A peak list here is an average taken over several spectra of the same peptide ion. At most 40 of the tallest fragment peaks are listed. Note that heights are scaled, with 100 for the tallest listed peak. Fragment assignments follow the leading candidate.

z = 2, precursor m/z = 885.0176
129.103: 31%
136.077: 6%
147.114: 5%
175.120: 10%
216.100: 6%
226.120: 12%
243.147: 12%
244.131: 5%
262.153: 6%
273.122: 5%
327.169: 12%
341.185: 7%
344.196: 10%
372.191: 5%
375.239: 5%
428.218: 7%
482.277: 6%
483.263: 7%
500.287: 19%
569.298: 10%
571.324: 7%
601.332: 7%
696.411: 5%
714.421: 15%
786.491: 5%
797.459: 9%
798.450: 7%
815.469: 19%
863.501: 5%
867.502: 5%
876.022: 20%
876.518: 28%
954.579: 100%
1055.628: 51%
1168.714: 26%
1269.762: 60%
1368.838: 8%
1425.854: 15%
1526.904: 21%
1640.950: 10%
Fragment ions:
y1: 175.120
NT internal: 216.100
b2-NH3: 226.120
b2: 243.147
y2: 262.153
NTG internal: 273.122
b3-NH3: 327.169
b3: 344.196
NTGV internal: 372.191
y3: 375.239
b5-H2O: 482.277
b5-NH3: 483.263
b5: 500.287
b6: 601.332
b7-H2O: 696.411
b7: 714.421
y7: 786.491
b8-H2O: 797.459
b8-H2O isotope: 798.450
b8: 815.469
prec-H2O++: 876.022
prec-NH3++: 876.518
y9: 954.579
y10: 1055.628
y11: 1168.714
y12: 1269.762
y13: 1368.838
y14: 1425.854
y15: 1526.904
y16: 1640.950
Best match: KNTGVTLTPAGQLLLSR
Est. probability: 99%
PTMs: none
Monoisotopic mass: 1768.0207 Da
Explained intensity: 86%
Backbone bonds with an ion: 12 of 16
Residues the ladder does not order: P9-A10, G11-L14

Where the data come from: The analysed material came from Escherichia coli. Which fragmentation method? HCD.